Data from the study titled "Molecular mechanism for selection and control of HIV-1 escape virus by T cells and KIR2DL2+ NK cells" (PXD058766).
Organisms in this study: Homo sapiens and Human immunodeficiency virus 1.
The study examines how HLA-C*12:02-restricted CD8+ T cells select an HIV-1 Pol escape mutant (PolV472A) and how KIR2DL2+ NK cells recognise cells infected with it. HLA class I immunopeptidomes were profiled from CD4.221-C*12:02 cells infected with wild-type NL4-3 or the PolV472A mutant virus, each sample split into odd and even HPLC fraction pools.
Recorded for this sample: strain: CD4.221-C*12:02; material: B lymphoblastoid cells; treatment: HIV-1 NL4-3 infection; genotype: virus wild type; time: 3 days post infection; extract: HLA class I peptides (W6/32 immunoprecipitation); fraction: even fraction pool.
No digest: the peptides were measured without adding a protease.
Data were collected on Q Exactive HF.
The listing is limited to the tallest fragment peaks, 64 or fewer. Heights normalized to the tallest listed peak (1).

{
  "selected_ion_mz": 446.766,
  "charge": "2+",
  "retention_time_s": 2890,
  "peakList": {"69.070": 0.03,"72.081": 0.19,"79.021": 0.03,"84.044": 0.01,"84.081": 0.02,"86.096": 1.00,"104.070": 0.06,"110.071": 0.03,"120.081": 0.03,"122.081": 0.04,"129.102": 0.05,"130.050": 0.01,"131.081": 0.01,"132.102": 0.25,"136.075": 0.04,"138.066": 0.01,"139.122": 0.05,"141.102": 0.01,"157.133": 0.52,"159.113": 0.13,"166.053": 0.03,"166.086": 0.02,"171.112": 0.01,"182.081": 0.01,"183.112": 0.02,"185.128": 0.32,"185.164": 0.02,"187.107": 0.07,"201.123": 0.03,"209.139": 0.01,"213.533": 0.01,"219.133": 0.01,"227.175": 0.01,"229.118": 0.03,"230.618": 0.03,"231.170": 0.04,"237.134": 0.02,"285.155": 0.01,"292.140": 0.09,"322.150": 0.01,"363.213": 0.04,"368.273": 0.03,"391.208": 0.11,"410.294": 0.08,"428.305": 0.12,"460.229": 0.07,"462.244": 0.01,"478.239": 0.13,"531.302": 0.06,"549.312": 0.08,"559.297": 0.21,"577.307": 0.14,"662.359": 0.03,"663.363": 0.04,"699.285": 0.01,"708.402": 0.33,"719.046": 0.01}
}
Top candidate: IAPGHVSVI (15%); or LASYARVL (15%); or something unlisted (70%)
Another sequence also explains some of the peaks.
Neutral mass: 891.517 Da
Peak assignments, assuming the first: 72.08 [V immonium], 86.10 [L/I immonium], 110.07 [H immonium], 132.10 [y1], 157.13 [a2], 159.11 [int. VS-CO], 185.13 [b2], 187.11 [int. VS], 209.14 [int. HV-CO], 231.17 [y2], 237.13 [int. HV], 292.14 [int. PGH], 391.21 [int. PGHV], 478.24 [int. PGHVS], 577.31 [int. PGHVSV], 662.36 [b7], 708.40 [y7]